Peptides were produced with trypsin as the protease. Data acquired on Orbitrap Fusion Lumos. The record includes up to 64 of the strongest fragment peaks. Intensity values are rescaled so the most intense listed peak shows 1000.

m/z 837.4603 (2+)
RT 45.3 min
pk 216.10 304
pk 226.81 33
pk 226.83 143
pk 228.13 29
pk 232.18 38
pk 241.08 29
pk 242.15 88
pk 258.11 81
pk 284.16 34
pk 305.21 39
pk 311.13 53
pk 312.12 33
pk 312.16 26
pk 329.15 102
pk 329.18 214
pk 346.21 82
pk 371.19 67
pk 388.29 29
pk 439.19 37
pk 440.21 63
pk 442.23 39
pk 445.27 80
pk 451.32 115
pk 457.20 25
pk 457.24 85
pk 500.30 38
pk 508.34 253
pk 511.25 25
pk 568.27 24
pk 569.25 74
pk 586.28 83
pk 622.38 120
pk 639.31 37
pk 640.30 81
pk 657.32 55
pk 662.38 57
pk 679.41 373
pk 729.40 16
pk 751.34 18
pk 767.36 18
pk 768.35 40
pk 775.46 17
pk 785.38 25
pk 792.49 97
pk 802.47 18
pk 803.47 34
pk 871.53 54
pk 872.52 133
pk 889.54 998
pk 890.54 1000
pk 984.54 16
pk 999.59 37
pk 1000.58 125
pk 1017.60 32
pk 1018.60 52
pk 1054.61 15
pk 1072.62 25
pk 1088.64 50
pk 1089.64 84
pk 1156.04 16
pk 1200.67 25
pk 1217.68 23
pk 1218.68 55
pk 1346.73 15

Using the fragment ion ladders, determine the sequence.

The precursor, m/z 837.4603 with charge state 2+, has neutral mass 1672.906 Da.

y ions in order from the C-terminus, measured from water plus a proton (19.018):
y1 451.32: +432.30 = K(+304.21)
y2 508.34: +57.02 = G
y3 622.38: +114.04 = N
y4 679.41: +57.03 = G
y5 792.49: +113.08 = L/I
y6 889.54: +97.05 = P
y7 1017.60: +128.06 = Q
y8 1088.64: +71.04 = A
y9 1217.68: +129.04 = E
Going from the last y ion to the whole peptide (MH+): 456.23 = unidentified residues

b series (read from the N-terminus; start 1.007, a proton):
b2 216.10: +215.09 = a gap (could be N + T, or Q + S, in either order)
b3 329.18: +113.08 = L/I
b4 457.24: +128.06 = Q
b5 586.28: +129.04 = E
b6 657.32: +71.04 = A
b7 785.38: +128.06 = Q

What the steps support is [215.09 Da]LQEAQPLGNGK[TMTpro]; they leave the rest open. Each L may be isoleucine.

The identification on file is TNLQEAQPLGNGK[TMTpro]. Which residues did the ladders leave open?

The gap of 215.09 is TN, calculated 215.091.
The peptide's calculated mass is 1672.907 Da.

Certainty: 99%
Labelled peaks: 216.10 b2; 228.13 int NL; 242.15 int LQ; 258.11 int QE; 305.21 whole tag; 311.13 int QEA-H2O; 312.16 b3-NH3; 329.15 int QEA; 329.18 b3; 371.19 int LQE; 440.21 b4-NH3; 442.23 int LQEA; 445.27 y6 2+; 451.32 y1; 457.20 int QEAQ; 457.24 b4; 508.34 y2; 568.27 b5-H2O; 569.25 b5-NH3; 586.28 b5; 622.38 y3; 639.31 b6-H2O; 640.30 b6-NH3; 657.32 b6; 662.38 y4-NH3; 679.41 y4; 767.36 b7-H2O; 768.35 b7-NH3; 775.46 y5-NH3; 785.38 b7; 792.49 y5; 872.52 y6-NH3; 889.54 y6; 890.54 y6 iso1; 1000.58 y7-NH3; 1017.60 y7; 1088.64 y8; 1217.68 y9